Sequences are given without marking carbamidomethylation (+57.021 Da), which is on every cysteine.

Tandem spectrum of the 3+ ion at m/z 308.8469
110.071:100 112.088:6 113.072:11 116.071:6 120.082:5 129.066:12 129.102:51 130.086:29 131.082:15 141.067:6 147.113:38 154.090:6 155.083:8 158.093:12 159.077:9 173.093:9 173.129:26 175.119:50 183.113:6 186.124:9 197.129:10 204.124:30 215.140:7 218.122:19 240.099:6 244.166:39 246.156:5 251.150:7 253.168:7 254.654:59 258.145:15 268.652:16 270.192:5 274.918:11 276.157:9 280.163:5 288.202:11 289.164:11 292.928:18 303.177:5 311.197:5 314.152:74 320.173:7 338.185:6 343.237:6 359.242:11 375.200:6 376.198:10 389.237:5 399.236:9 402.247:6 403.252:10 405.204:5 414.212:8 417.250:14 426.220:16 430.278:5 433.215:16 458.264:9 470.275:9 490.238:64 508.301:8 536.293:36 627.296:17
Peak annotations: 147.11 = y1, 276.16 = y2, 389.24 = y3, 270.19 = b2, 399.24 = b3, 536.29 = b4, 268.65 = b4(2+), 129.10 = y1-H2O, 130.09 = y1-NH3, 258.15 = y2-H2O, 253.17 = b2-NH3, 508.30 = a4, 303.18 = precursor-NH3(3+), 110.07 = Imm-H, 112.09 = Imm-R-NH3
Interpretation: IREHLEK 0.95
Calculated monoisotopic mass: 923.5189 Da
Precursor error: +0.0 ppm
Bonds covered: 5 of 6
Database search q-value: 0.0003
Precursor neutral mass: 923.519 Da

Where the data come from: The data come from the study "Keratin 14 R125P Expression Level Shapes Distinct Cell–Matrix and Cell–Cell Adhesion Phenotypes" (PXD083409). Sample origin: Homo sapiens. Sample details: material: integrin adhesion complexes from keratinocytes; time: 72 h culture; extract: DTBP-crosslinked integrin adhesion complex isolation, in-gel trypsin digestion. For digestion, trypsin was used. The experiment used Q Exactive HF as its mass spectrometer.